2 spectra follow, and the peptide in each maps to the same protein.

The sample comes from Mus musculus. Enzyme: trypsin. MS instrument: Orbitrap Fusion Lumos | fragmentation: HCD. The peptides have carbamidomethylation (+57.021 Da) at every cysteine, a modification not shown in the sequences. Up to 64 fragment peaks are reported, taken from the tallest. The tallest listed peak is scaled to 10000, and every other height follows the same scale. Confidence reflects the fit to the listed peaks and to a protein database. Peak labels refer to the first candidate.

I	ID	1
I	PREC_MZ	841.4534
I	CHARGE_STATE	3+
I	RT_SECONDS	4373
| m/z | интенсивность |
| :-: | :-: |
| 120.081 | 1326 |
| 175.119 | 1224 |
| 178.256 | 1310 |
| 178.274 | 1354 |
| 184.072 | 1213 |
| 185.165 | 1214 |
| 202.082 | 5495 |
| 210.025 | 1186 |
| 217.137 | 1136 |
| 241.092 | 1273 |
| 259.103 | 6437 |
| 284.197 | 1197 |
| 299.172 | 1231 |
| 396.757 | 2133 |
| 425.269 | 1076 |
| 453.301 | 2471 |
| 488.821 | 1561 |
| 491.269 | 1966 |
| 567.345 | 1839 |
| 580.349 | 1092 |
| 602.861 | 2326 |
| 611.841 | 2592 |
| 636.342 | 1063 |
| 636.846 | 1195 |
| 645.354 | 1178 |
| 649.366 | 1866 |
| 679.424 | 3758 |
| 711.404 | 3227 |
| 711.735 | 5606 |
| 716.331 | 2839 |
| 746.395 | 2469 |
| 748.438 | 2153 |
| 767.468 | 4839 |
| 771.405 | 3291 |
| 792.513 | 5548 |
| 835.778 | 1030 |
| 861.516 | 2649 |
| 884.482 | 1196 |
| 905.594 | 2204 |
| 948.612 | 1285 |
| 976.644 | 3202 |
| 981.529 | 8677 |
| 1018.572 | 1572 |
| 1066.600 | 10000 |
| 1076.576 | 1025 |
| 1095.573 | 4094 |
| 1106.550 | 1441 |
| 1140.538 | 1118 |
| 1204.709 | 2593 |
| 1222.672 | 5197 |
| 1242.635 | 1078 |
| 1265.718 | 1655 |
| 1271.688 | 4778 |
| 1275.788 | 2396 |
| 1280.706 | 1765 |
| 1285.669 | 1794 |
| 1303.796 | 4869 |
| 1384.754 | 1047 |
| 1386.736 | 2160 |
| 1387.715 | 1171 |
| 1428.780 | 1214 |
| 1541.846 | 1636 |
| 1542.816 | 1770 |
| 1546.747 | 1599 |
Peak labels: 175.12 (y1 +R), 425.27 (y3 +HL), 771.41 (y6 +TNM), 884.48 (y7 +I), 981.53 (y8 +P), 491.27 (y8^2), 1095.57 (y9 +N), 1242.64 (y10 +F), 1546.75 (y13 +CGS), 580.35 (b5), 679.42 (b6 +V), 792.51 (b7 +L), 396.76 (b7^2), 905.59 (b8 +L), 453.30 (b8^2), 976.64 (b9 +A), 488.82 (b9^2), 1280.71 (b12 +CGS), 1541.85 (b14 +FN), 835.78 (parent-17^3), 120.08 (imm(F))
Match: NRIPVVLLACGSFNPITNMHLR
Confidence: 99%
Could also be: none in contention

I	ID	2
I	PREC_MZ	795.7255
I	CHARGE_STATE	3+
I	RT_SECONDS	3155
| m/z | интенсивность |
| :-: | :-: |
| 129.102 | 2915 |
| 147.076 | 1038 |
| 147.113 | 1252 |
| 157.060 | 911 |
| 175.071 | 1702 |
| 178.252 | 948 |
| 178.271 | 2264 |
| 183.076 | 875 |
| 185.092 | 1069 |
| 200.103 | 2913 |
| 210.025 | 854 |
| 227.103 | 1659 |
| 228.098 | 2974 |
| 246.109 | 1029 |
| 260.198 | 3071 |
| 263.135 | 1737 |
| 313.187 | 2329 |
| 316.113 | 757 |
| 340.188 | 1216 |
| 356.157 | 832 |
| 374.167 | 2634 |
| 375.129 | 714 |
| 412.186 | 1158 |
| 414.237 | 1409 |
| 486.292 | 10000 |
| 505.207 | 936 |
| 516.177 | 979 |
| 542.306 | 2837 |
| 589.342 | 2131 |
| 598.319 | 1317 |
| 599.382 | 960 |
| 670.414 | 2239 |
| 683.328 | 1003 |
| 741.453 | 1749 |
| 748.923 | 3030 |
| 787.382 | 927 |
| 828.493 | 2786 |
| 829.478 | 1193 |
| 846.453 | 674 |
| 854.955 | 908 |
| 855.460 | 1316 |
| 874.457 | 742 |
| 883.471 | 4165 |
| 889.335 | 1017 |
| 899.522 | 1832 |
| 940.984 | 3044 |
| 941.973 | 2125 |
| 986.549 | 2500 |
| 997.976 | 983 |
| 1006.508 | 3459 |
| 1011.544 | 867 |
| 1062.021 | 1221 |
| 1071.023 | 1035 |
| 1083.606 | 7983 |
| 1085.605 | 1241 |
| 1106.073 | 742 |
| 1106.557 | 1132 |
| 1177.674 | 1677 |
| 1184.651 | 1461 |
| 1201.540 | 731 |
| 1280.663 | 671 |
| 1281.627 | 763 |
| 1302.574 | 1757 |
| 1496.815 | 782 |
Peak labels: 147.11 (y1 +K), 260.20 (y2 +L), 486.29 (y4 +PE), 599.38 (y5 +L), 670.41 (y6 +A), 741.45 (y7 +A), 828.49 (y8 +S), 899.52 (y9 +A), 986.55 (y10 +S), 1083.61 (y11 +P), 542.31 (y11^2), 1184.65 (y12 +T), 1496.82 (y15 +PSK), 748.92 (y15^2), 854.96 (y17^2 +PD), 883.47 (y18^2 +G), 940.98 (y19^2 +D), 1006.51 (y20^2 +M), 175.07 (b2 +SS), 246.11 (b3 +A), 374.17 (b4 +Q), 505.21 (b5 +M), 889.34 (b9), 1302.57 (b13), 129.10 (y1-18), 846.45 (y17-17^2), 874.46 (y18-18^2), 1062.02 (y21-17^2), 157.06 (b2-18), 228.10 (b3-18), 356.16 (b4-18), 147.08 (a2), 185.09 (internal-PS), 200.10 (internal-AQ), 227.10 (internal-PE), 313.19 (internal-PSK), 340.19 (internal-LPE), 414.24 (internal-PSKT), 598.32 (internal-PSKTPS), 855.46 (y17^2 iso1)
Match: SSAQMDGPDPSKTPSASAALPELK
Confidence: 99%
Could also be: none in contention

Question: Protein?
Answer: Nicotinamide/nicotinic acid mononucleotide adenylyltransferase 3 (Nmnat3, Q99JR6).

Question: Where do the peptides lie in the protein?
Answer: NRIPVVLLACGSFNPITNMHLR (3-24), SSAQMDGPDPSKTPSASAALPELK (107-130).

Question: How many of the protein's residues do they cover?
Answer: They account for 46 of the protein's 245 residues (19%).